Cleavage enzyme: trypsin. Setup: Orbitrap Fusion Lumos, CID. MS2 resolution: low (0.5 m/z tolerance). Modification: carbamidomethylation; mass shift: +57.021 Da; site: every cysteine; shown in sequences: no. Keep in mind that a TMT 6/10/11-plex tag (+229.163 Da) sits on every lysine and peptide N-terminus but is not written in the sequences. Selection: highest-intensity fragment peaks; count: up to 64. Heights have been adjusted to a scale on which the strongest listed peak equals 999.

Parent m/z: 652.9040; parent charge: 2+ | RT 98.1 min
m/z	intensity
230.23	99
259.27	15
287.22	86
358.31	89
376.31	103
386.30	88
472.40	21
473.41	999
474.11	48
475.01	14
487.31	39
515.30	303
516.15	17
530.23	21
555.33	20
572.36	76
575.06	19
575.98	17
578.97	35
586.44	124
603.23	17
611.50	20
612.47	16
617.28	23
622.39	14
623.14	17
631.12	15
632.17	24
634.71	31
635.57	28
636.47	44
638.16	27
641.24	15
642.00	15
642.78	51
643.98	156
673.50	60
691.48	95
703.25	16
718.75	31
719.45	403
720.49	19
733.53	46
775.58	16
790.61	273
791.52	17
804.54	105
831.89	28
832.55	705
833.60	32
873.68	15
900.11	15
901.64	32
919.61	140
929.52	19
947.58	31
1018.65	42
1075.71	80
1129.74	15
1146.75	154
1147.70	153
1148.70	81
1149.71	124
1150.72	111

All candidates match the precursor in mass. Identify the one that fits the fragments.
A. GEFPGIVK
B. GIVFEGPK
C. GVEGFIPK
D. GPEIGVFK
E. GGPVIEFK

Choose C, GVEGFIPK. Series b and y, matched ions: 5 for A, 8 for B, 14 for C, 5 for D and 4 for E.

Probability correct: 0.99
Fragment matches:
- y1, 376.31
- y2, 473.41
- y3, 586.44
- y4, 733.53
- y5, 790.61
- y6, 919.61
- y7, 1018.65
- b1, 287.22
- b2, 386.30
- b3, 515.30
- b4, 572.36
- b5, 719.45
- b6, 832.55
- b7, 929.52
- b4-NH3, 555.33
- a3, 487.31
- a5, 691.48
- a6, 804.54
- a2 or y1-H2O, 358.31
- precursor-H2O++, 643.98
- b3 iso1, 516.15
- b5 iso1, 720.49
- y5 iso1, 791.52
- b6 iso1, 833.60